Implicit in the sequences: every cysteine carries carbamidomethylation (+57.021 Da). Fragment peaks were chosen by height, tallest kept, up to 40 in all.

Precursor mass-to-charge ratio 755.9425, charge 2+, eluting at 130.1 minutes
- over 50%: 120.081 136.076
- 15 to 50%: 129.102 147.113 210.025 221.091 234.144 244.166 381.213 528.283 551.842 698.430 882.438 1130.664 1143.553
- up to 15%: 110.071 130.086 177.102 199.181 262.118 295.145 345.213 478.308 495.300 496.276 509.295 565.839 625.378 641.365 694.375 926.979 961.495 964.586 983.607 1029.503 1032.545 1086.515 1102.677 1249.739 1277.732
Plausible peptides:
1. DFRKPLILFFSK: 99%
Modifications: none
Precursor error: -0.2 ppm
Share of listed intensity explained: 52%
Bonds covered: 7 of 11
Stretches of unproven order: F2-K4, P5-I7
Annotated peaks:
mz,ion
120.081,immonium F
129.102,y1-H2O+
130.086,y1-NH3+
147.113,y1+
234.144,y2+
295.145,int FF
381.213,y3+
528.283,y4+
565.839,b9++
641.365,y5+
698.430,y11++
964.586,y8+
983.607,b8+
1102.677,a9+
1130.664,b9+
1249.739,a10+
1277.732,b10+
Likely interfering peptide: YGFGGFGMSVYTPK, charge 2, m/z 755.86; its peaks: b2+ 221.091, y2+ 244.166, y3+ 345.213, y6+ 694.375, y8+ 882.438, y9+ 1029.503, y11+ 1143.553

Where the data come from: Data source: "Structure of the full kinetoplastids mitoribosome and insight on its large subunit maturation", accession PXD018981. Organisms in this study: Leishmania tarentolae and Trypanosoma cruzi cruzi. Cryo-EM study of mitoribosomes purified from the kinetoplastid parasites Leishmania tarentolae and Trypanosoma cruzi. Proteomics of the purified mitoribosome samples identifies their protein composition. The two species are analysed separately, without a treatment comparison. Peptides were generated by digestion with trypsin. The spectra were recorded on Q Exactive.